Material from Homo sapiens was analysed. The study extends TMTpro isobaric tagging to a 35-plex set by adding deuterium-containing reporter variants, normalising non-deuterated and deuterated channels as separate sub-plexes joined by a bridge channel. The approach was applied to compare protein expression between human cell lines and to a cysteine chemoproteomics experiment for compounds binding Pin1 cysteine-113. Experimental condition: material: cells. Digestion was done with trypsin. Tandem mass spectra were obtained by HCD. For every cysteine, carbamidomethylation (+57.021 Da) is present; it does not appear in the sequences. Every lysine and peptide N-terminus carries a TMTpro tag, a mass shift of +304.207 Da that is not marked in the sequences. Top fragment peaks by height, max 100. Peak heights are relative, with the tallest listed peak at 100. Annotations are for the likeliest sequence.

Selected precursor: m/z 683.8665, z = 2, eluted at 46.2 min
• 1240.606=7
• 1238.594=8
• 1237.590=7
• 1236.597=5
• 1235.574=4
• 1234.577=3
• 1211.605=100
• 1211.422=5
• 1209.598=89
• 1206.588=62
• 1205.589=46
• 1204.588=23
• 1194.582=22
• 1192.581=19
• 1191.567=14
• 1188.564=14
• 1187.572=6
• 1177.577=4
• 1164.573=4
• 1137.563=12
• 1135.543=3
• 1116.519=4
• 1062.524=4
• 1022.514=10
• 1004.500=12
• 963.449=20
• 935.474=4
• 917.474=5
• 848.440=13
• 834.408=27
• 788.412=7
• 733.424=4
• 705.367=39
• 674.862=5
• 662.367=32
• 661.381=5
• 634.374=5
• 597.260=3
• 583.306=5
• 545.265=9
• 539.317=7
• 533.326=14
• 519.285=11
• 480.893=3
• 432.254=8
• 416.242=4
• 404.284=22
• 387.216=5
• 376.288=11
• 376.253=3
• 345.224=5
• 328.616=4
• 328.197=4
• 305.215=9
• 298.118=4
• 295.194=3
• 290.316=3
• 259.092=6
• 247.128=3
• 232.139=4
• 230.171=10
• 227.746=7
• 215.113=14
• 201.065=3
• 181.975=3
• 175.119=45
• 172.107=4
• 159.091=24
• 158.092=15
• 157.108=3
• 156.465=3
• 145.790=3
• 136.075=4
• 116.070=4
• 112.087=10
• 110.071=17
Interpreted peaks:
* 175.119 = y1
* 705.367 = y6
* 662.367 = b3
* 834.408 = y7
* 159.091 = Imm-W
* 404.284 = b1
* 963.449 = y8
* 158.092 = y1-NH3
* 533.326 = b2
* 215.113 = y2-NH3
* 848.440 = b4
* 1004.500 = b6-H2O
* 376.288 = a1
* 519.285 = y5
* 112.087 = Imm-R-NH3
* 1022.514 = b6
* 305.215 = cleaved tag
* 432.254 = y4
* 917.474 = b5-H2O
* 634.374 = a3
* 345.224 = y3
* 674.862 = parent-H2O^2
* 232.139 = y2
* 935.474 = b5
* 328.197 = y3-NH3
* 157.108 = y1-H2O
Rank 1: VEEWSSLGR
Match probability: 99%
Modified residues: only the fixed ones | Precursor mass error: -2.1 ppm | Intensity explained: 38% | Bonds covered: 8 of 8 | From protein: Paired box protein Pax-9 (PAX9, P55771) | Precursor neutral mass: 1365.718 Da